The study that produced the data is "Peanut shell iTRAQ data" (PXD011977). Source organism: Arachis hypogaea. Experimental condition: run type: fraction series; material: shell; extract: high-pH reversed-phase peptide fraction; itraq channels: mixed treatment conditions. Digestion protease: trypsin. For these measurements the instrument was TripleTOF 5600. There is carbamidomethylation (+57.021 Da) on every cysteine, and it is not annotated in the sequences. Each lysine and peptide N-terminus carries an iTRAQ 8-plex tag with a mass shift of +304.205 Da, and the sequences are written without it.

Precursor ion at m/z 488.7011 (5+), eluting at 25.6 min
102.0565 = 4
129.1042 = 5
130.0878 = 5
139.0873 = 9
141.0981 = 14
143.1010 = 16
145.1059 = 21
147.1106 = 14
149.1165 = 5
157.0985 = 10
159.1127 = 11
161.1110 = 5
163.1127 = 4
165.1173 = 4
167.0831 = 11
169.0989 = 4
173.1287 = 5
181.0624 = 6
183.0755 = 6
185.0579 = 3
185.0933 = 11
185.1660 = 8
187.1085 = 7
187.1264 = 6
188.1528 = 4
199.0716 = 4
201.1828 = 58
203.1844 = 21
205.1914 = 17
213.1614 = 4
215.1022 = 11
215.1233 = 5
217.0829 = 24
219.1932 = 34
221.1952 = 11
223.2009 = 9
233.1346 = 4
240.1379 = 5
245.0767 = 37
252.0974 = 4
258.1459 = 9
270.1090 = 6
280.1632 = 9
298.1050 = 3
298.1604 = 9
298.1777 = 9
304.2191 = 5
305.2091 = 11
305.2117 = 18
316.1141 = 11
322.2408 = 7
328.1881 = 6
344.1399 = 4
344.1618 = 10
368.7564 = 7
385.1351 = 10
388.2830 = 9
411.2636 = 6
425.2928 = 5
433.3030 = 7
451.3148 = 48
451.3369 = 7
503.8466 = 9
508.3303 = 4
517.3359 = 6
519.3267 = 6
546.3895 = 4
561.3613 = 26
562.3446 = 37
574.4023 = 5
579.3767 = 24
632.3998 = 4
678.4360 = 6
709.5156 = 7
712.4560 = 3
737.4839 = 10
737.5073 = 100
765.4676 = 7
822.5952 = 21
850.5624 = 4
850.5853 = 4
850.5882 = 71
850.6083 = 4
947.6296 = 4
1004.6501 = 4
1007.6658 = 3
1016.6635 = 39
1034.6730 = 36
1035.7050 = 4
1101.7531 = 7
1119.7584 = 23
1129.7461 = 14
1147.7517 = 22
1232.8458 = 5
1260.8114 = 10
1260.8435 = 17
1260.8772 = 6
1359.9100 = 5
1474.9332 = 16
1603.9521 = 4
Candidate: KLPSILVDEASVQK
P(correct): 0.99
PTMs: only the fixed ones
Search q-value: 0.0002
Order not fixed by the main ion series: E9-A10
Peak identities:
ion	m/z
cleaved tag	305.2091
int. DEA	316.1141
int. VDE	344.1399
y1-18	433.3030
y1	451.3148
y2-18	561.3613
y2-17	562.3446
y2	579.3767
y3	678.4360
a1	709.5156
b1	737.5073
y4	765.4676
a2	822.5952
b2	850.5882
b3	947.6296
b4-18	1016.6635
b4	1034.6730
a5	1119.7584
b5-18	1129.7461
b5	1147.7517
a6	1232.8458
b6	1260.8435
b7	1359.9100
b8	1474.9332